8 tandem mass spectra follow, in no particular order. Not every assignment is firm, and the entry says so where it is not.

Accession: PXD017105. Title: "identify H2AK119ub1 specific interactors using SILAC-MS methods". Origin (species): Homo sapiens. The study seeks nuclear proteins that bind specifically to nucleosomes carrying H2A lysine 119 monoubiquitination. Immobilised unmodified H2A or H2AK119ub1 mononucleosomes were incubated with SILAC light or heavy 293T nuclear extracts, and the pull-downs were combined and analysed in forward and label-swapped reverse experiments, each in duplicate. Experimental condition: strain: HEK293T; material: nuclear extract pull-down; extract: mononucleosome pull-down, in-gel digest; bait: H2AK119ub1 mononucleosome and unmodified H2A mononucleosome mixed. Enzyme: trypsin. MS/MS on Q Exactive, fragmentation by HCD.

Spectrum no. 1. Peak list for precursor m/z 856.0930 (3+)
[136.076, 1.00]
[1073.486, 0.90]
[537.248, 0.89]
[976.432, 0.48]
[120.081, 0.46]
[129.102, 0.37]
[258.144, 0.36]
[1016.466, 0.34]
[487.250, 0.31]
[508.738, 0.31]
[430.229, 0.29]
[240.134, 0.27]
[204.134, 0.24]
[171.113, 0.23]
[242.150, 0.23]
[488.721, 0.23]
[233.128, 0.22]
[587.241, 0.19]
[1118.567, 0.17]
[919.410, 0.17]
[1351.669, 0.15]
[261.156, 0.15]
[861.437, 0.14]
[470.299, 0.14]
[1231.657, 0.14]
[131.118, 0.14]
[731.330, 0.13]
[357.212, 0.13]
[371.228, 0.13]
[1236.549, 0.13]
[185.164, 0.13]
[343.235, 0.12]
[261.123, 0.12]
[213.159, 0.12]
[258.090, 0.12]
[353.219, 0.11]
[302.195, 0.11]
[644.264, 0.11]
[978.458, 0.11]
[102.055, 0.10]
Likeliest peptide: LGSLVDEFKELVYPPD[+57.0215]YNPEGK
Reliability: unlikely, 35%
Alternatives: LGSLVDEFKELVYPPDYNPE[+57.0215]GK (unlikely, 35%)
Localization is not certain.
Precursor neutral mass: 2565.257 Da
Fragment matches, taking the likeliest candidate:
[136.076, 1.00] = imm(Y)
[1073.486, 0.90] = y9
[537.248, 0.89] = y9^2+
[976.432, 0.48] = y8
[120.081, 0.46] = imm(F)
[129.102, 0.37] = y1-H2O
[258.144, 0.36] = b3
[1016.466, 0.34] = n/a
[487.250, 0.31] = n/a
[508.738, 0.31] = n/a
[430.229, 0.29] = y4
[240.134, 0.27] = b3-H2O
[204.134, 0.24] = y2
[171.113, 0.23] = b2
[242.150, 0.23] = n/a
[488.721, 0.23] = y8^2+
[233.128, 0.22] = internal YP-CO
[587.241, 0.19] = n/a
[1118.567, 0.17] = b10
[919.410, 0.17] = n/a
[1351.669, 0.15] = n/a
[261.156, 0.15] = n/a
[861.437, 0.14] = b8
[470.299, 0.14] = b5
[1231.657, 0.14] = b11
[131.118, 0.14] = n/a
[731.330, 0.13] = n/a
[357.212, 0.13] = internal GSLV
[371.228, 0.13] = b4
[1236.549, 0.13] = y10
[185.164, 0.13] = internal LV-CO
[343.235, 0.12] = a4
[261.123, 0.12] = internal YP
[213.159, 0.12] = internal LV
[258.090, 0.12] = n/a
[353.219, 0.11] = b4-H2O
[302.195, 0.11] = n/a
[644.264, 0.11] = internal PPD[+57.0215]YN
[978.458, 0.11] = n/a
[102.055, 0.10] = imm(E)

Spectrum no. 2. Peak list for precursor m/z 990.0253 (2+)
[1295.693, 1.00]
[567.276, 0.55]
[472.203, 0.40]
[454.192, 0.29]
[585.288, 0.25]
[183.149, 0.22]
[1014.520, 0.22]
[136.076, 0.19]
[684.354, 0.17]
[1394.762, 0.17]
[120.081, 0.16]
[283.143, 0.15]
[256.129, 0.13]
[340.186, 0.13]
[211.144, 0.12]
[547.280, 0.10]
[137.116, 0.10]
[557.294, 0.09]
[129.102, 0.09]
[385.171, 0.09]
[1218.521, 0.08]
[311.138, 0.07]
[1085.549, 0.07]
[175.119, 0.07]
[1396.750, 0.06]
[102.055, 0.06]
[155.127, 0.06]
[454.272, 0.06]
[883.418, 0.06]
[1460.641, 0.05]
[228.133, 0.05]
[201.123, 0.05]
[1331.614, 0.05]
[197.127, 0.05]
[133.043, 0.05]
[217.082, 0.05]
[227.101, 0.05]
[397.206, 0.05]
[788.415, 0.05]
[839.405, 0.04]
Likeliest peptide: [+57.0215]-TPESIVPIAPELQPSTSR
Reliability: likely, 70%
Alternatives: none
Precursor neutral mass: 1978.036 Da
Fragment matches:
[1295.693, 1.00] = y12
[567.276, 0.55] = b5-H2O
[472.203, 0.40] = b4
[454.192, 0.29] = b4-H2O
[585.288, 0.25] = b5
[183.149, 0.22] = internal PI-CO
[1014.520, 0.22] = y9
[136.076, 0.19] = n/a
[684.354, 0.17] = b6
[1394.762, 0.17] = y13
[120.081, 0.16] = n/a
[283.143, 0.15] = n/a
[256.129, 0.13] = b2
[340.186, 0.13] = internal PEL
[211.144, 0.12] = internal PI
[547.280, 0.10] = y5
[137.116, 0.10] = n/a
[557.294, 0.09] = a5
[129.102, 0.09] = n/a
[385.171, 0.09] = b3
[1218.521, 0.08] = n/a
[311.138, 0.07] = n/a
[1085.549, 0.07] = y10
[175.119, 0.07] = y1
[1396.750, 0.06] = n/a
[102.055, 0.06] = imm(E)
[155.127, 0.06] = n/a
[454.272, 0.06] = n/a
[883.418, 0.06] = n/a
[1460.641, 0.05] = n/a
[228.133, 0.05] = a2
[201.123, 0.05] = internal SI
[1331.614, 0.05] = n/a
[197.127, 0.05] = internal VP
[133.043, 0.05] = n/a
[217.082, 0.05] = internal ES
[227.101, 0.05] = internal PE
[397.206, 0.05] = n/a
[788.415, 0.05] = n/a
[839.405, 0.04] = n/a

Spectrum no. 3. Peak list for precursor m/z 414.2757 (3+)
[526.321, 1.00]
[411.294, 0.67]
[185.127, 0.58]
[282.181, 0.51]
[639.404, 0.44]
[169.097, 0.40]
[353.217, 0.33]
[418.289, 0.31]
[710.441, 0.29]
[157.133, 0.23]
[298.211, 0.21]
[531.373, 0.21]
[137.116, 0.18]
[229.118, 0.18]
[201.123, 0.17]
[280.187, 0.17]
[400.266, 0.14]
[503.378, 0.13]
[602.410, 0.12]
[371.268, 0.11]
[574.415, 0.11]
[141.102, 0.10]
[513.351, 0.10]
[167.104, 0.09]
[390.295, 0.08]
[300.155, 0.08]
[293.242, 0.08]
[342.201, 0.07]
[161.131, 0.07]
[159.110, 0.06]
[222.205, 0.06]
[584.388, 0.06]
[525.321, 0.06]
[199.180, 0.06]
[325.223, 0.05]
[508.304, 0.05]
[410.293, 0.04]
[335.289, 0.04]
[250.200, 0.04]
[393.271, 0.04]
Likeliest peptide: K[+8.0142]LPAIALDLLR[+10.0083]
Reliability: confident, 99%
Alternatives: none
Precursor mass error: +1.5 ppm
Precursor neutral mass: 1239.805 Da
Fragment matches:
[526.321, 1.00] = y4
[411.294, 0.67] = y3
[185.127, 0.58] = y1
[282.181, 0.51] = internal LPA
[639.404, 0.44] = y5
[169.097, 0.40] = internal PA
[353.217, 0.33] = internal PAIA
[418.289, 0.31] = b4
[710.441, 0.29] = y6
[157.133, 0.23] = n/a
[298.211, 0.21] = y2
[531.373, 0.21] = b5
[137.116, 0.18] = n/a
[229.118, 0.18] = internal LD
[201.123, 0.17] = internal LD-CO
[280.187, 0.17] = n/a
[400.266, 0.14] = n/a
[503.378, 0.13] = a5
[602.410, 0.12] = b6
[371.268, 0.11] = n/a
[574.415, 0.11] = a6
[141.102, 0.10] = internal PA-CO
[513.351, 0.10] = n/a
[167.104, 0.09] = n/a
[390.295, 0.08] = a4
[300.155, 0.08] = internal ALD
[293.242, 0.08] = n/a
[342.201, 0.07] = internal LDL
[161.131, 0.07] = n/a
[159.110, 0.06] = n/a
[222.205, 0.06] = a2
[584.388, 0.06] = n/a
[525.321, 0.06] = n/a
[199.180, 0.06] = n/a
[325.223, 0.05] = n/a
[508.304, 0.05] = n/a
[410.293, 0.04] = n/a
[335.289, 0.04] = n/a
[250.200, 0.04] = b2
[393.271, 0.04] = n/a

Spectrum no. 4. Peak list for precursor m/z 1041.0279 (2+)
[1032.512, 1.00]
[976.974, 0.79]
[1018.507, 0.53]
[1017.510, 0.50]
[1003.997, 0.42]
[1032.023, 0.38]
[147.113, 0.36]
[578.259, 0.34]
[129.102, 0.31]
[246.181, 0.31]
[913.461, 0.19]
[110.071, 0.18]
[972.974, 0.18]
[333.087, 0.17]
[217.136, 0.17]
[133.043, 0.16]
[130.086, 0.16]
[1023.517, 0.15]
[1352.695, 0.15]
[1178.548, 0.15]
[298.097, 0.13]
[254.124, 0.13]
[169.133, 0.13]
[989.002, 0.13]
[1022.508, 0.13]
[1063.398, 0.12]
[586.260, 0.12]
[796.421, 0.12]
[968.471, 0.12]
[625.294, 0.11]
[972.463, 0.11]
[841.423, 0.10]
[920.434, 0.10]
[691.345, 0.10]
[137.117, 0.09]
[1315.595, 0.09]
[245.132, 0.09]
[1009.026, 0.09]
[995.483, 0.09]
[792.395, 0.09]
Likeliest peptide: NREE[+57.0215]LGFRPEYSASQLK
Reliability: unlikely, 20%
Alternatives: NRE[+57.0215]ELGFRPEYSASQLK (unlikely, 15%)
Localization is not certain.
Precursor neutral mass: 2080.041 Da
Fragment matches, taking the likeliest candidate:
[1032.512, 1.00] = parent-NH3^2+
[976.974, 0.79] = n/a
[1018.507, 0.53] = n/a
[1017.510, 0.50] = n/a
[1003.997, 0.42] = n/a
[1032.023, 0.38] = parent-H2O^2+
[147.113, 0.36] = y1
[578.259, 0.34] = n/a
[129.102, 0.31] = y1-H2O
[246.181, 0.31] = n/a
[913.461, 0.19] = n/a
[110.071, 0.18] = n/a
[972.974, 0.18] = n/a
[333.087, 0.17] = n/a
[217.136, 0.17] = n/a
[133.043, 0.16] = n/a
[130.086, 0.16] = y1-NH3
[1023.517, 0.15] = y9 13C
[1352.695, 0.15] = n/a
[1178.548, 0.15] = n/a
[298.097, 0.13] = n/a
[254.124, 0.13] = b2-NH3
[169.133, 0.13] = n/a
[989.002, 0.13] = n/a
[1022.508, 0.13] = y9
[1063.398, 0.12] = n/a
[586.260, 0.12] = b4
[796.421, 0.12] = y7
[968.471, 0.12] = n/a
[625.294, 0.11] = n/a
[972.463, 0.11] = n/a
[841.423, 0.10] = y14^2+
[920.434, 0.10] = n/a
[691.345, 0.10] = n/a
[137.117, 0.09] = n/a
[1315.595, 0.09] = n/a
[245.132, 0.09] = n/a
[1009.026, 0.09] = n/a
[995.483, 0.09] = n/a
[792.395, 0.09] = n/a

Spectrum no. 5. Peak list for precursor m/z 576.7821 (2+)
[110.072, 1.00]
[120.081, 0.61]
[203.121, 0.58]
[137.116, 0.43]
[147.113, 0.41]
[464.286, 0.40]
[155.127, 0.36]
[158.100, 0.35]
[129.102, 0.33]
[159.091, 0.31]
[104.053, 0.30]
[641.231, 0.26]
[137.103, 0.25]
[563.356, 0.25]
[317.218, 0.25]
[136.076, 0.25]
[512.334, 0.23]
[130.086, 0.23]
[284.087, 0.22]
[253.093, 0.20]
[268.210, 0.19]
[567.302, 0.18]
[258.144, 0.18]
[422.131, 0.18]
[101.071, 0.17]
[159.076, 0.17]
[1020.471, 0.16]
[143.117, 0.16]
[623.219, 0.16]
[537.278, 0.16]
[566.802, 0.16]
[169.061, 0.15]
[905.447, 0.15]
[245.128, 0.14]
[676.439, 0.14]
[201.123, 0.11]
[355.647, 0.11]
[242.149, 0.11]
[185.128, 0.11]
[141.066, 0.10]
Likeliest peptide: HDDSWPFLK[+8.0142]
Reliability: confident, 99%
Alternatives: none
Precursor mass error: +0.5 ppm
Precursor neutral mass: 1151.550 Da
Fragment matches:
[110.072, 1.00] = imm(H)
[120.081, 0.61] = imm(F)
[203.121, 0.58] = n/a
[137.116, 0.43] = y1-H2O
[147.113, 0.41] = n/a
[464.286, 0.40] = n/a
[155.127, 0.36] = y1
[158.100, 0.35] = n/a
[129.102, 0.33] = n/a
[159.091, 0.31] = imm(W)
[104.053, 0.30] = n/a
[641.231, 0.26] = b5
[137.103, 0.25] = n/a
[563.356, 0.25] = n/a
[317.218, 0.25] = n/a
[136.076, 0.25] = n/a
[512.334, 0.23] = y4
[130.086, 0.23] = n/a
[284.087, 0.22] = n/a
[253.093, 0.20] = b2
[268.210, 0.19] = y2
[567.302, 0.18] = n/a
[258.144, 0.18] = n/a
[422.131, 0.18] = n/a
[101.071, 0.17] = n/a
[159.076, 0.17] = n/a
[1020.471, 0.16] = n/a
[143.117, 0.16] = n/a
[623.219, 0.16] = b5-H2O
[537.278, 0.16] = n/a
[566.802, 0.16] = n/a
[169.061, 0.15] = n/a
[905.447, 0.15] = n/a
[245.128, 0.14] = n/a
[676.439, 0.14] = n/a
[201.123, 0.11] = n/a
[355.647, 0.11] = n/a
[242.149, 0.11] = n/a
[185.128, 0.11] = n/a
[141.066, 0.10] = n/a

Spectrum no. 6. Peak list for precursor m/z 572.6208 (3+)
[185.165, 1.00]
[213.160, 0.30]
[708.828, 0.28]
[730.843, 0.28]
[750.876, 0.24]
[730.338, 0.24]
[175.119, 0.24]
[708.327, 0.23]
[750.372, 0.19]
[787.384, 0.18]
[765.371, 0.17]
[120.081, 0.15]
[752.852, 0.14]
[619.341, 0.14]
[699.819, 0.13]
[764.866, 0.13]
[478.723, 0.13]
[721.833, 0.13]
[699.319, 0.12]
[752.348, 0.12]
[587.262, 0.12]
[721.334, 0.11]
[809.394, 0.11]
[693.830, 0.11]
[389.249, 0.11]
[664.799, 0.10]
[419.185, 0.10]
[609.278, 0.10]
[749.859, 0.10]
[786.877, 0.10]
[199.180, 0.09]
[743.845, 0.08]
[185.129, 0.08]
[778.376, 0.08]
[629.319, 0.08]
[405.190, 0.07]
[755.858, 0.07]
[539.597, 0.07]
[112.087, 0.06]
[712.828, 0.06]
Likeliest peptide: VLLESEQFLTELTR and a calcium ion in place of two protons (+37.947 Da), position not fixed by the fragments
Reliability: possible, 40%
Alternatives: none
Precursor neutral mass: 1714.841 Da
Fragment matches:
[185.165, 1.00] = a2
[213.160, 0.30] = b2
[708.828, 0.28] = n/a
[730.843, 0.28] = n/a
[750.876, 0.24] = n/a
[730.338, 0.24] = n/a
[175.119, 0.24] = y1
[708.327, 0.23] = n/a
[750.372, 0.19] = n/a
[787.384, 0.18] = n/a
[765.371, 0.17] = n/a
[120.081, 0.15] = imm(F)
[752.852, 0.14] = y12^2+ 13C
[619.341, 0.14] = y5
[699.819, 0.13] = n/a
[764.866, 0.13] = n/a
[478.723, 0.13] = n/a
[721.833, 0.13] = n/a
[699.319, 0.12] = n/a
[752.348, 0.12] = y12^2+
[587.262, 0.12] = n/a
[721.334, 0.11] = n/a
[809.394, 0.11] = n/a
[693.830, 0.11] = n/a
[389.249, 0.11] = y3
[664.799, 0.10] = n/a
[419.185, 0.10] = n/a
[609.278, 0.10] = n/a
[749.859, 0.10] = n/a
[786.877, 0.10] = n/a
[199.180, 0.09] = n/a
[743.845, 0.08] = y12-NH3^2+
[185.129, 0.08] = n/a
[778.376, 0.08] = n/a
[629.319, 0.08] = n/a
[405.190, 0.07] = n/a
[755.858, 0.07] = n/a
[539.597, 0.07] = y13^3+
[112.087, 0.06] = imm(R-NH3)
[712.828, 0.06] = n/a

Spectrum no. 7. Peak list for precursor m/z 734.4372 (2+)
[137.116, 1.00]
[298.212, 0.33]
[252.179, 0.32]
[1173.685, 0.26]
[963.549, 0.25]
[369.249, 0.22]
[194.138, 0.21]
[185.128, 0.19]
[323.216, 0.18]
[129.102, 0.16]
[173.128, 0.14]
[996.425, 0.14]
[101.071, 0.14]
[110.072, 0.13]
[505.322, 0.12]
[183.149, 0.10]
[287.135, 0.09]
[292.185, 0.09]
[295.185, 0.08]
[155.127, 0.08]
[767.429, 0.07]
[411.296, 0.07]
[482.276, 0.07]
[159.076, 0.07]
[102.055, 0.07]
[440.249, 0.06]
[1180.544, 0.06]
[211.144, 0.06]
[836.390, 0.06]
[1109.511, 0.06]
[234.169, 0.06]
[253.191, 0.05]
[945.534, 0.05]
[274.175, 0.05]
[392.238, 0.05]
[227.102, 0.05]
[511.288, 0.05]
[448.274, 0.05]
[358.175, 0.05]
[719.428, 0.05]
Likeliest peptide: TGK[+8.0142]PLPFGTLGVHK[+8.0142]
Reliability: confident, 99%
Alternatives: none
Precursor mass error: +1.2 ppm
Precursor neutral mass: 1466.860 Da
Fragment matches:
[137.116, 1.00] = y1-H2O
[298.212, 0.33] = n/a
[252.179, 0.32] = n/a
[1173.685, 0.26] = y11
[963.549, 0.25] = y9
[369.249, 0.22] = n/a
[194.138, 0.21] = n/a
[185.128, 0.19] = n/a
[323.216, 0.18] = n/a
[129.102, 0.16] = n/a
[173.128, 0.14] = n/a
[996.425, 0.14] = n/a
[101.071, 0.14] = n/a
[110.072, 0.13] = imm(H)
[505.322, 0.12] = b5
[183.149, 0.10] = n/a
[287.135, 0.09] = n/a
[292.185, 0.09] = y2
[295.185, 0.08] = b3
[155.127, 0.08] = y1
[767.429, 0.07] = n/a
[411.296, 0.07] = n/a
[482.276, 0.07] = y9^2+
[159.076, 0.07] = b2
[102.055, 0.07] = n/a
[440.249, 0.06] = n/a
[1180.544, 0.06] = n/a
[211.144, 0.06] = n/a
[836.390, 0.06] = n/a
[1109.511, 0.06] = n/a
[234.169, 0.06] = n/a
[253.191, 0.05] = n/a
[945.534, 0.05] = y9-H2O
[274.175, 0.05] = y2-H2O
[392.238, 0.05] = b4
[227.102, 0.05] = n/a
[511.288, 0.05] = n/a
[448.274, 0.05] = y4
[358.175, 0.05] = n/a
[719.428, 0.05] = y7

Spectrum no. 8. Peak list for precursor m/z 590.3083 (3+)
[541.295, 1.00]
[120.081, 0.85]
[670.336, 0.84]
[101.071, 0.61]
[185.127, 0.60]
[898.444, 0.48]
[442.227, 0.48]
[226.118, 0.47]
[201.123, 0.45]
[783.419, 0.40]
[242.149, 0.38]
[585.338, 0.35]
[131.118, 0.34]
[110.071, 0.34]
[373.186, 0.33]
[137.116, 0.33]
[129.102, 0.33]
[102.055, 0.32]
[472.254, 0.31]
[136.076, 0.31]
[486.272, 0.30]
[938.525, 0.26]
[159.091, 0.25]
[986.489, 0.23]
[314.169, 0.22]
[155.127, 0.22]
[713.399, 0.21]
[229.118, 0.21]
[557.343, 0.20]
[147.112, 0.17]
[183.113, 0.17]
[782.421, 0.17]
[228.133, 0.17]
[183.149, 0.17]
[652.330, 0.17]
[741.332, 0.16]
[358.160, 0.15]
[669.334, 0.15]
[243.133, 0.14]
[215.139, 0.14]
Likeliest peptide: LPQFVQSADLEVQER[+10.0083]
Reliability: confident, 98%
Alternatives: none
Precursor mass error: -0.0 ppm
Precursor neutral mass: 1767.903 Da
Fragment matches:
[541.295, 1.00] = y4
[120.081, 0.85] = imm(F)
[670.336, 0.84] = y5
[101.071, 0.61] = imm(Q)
[185.127, 0.60] = y1
[898.444, 0.48] = y7
[442.227, 0.48] = y3
[226.118, 0.47] = internal PQ
[201.123, 0.45] = internal DL-CO
[783.419, 0.40] = y6
[242.149, 0.38] = n/a
[585.338, 0.35] = b5
[131.118, 0.34] = n/a
[110.071, 0.34] = n/a
[373.186, 0.33] = internal PQF
[137.116, 0.33] = n/a
[129.102, 0.33] = n/a
[102.055, 0.32] = imm(E)
[472.254, 0.31] = internal PQFV
[136.076, 0.31] = n/a
[486.272, 0.30] = b4
[938.525, 0.26] = n/a
[159.091, 0.25] = n/a
[986.489, 0.23] = b9
[314.169, 0.22] = y2
[155.127, 0.22] = n/a
[713.399, 0.21] = b6
[229.118, 0.21] = internal DL
[557.343, 0.20] = a5
[147.112, 0.17] = n/a
[183.113, 0.17] = n/a
[782.421, 0.17] = b7-H2O
[228.133, 0.17] = internal VQ
[183.149, 0.17] = a2
[652.330, 0.17] = y5-H2O
[741.332, 0.16] = n/a
[358.160, 0.15] = internal DLE
[669.334, 0.15] = n/a
[243.133, 0.14] = internal LE
[215.139, 0.14] = internal LE-CO